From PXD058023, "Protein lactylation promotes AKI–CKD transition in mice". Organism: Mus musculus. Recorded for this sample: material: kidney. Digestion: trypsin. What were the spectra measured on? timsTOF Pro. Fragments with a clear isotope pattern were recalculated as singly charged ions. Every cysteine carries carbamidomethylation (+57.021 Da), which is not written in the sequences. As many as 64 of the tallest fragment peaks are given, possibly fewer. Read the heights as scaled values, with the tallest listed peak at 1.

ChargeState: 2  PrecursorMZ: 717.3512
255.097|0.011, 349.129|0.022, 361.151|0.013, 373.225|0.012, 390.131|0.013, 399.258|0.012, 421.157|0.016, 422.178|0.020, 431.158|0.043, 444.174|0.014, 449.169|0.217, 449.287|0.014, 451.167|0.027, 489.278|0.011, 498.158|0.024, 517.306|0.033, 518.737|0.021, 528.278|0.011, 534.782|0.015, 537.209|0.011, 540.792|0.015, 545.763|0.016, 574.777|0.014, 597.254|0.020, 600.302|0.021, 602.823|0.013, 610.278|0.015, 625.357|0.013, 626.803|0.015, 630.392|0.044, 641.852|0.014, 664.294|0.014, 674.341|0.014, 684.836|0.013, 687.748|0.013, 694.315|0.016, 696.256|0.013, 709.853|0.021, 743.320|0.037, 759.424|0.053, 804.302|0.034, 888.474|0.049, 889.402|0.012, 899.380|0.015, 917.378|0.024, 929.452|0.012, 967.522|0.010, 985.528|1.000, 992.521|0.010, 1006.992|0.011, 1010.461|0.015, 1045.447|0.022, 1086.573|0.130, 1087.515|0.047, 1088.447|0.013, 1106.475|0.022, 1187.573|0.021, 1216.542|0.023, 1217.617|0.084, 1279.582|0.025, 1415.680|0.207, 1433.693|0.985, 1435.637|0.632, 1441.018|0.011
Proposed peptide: SEMTPEELQK(+86.04)R
Confidence: 0.90
Runners-up: none in contention
Mods: hydroxyisobutyrylation on K10; Elemental formula: C59H100N16O23S; Calculated monoisotopic mass: 1432.6868 Da; Share of listed intensity explained: 64%; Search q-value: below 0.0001; Protein: Small nuclear ribonucleoprotein Sm D2 (Snrpd2, P62317); Location: 9-19; Organism: Mus musculus; Neutral mass: 1432.688 Da; Residues whose order the peaks leave open: S1-E2, K10-R11
Peak identities: {"517.306": "y3", "630.392": "y4", "759.424": "y5", "888.474": "y6", "985.528": "y7", "1086.573": "y8", "1217.617": "y9", "449.169": "b4", "804.302": "b7", "917.378": "b8", "1045.447": "b9", "967.522": "y7-18", "534.782": "y8-18(2+)", "600.302": "y9-18(2+)", "431.158": "b4-18", "899.380": "b8-18", "1433.693": "precursor"}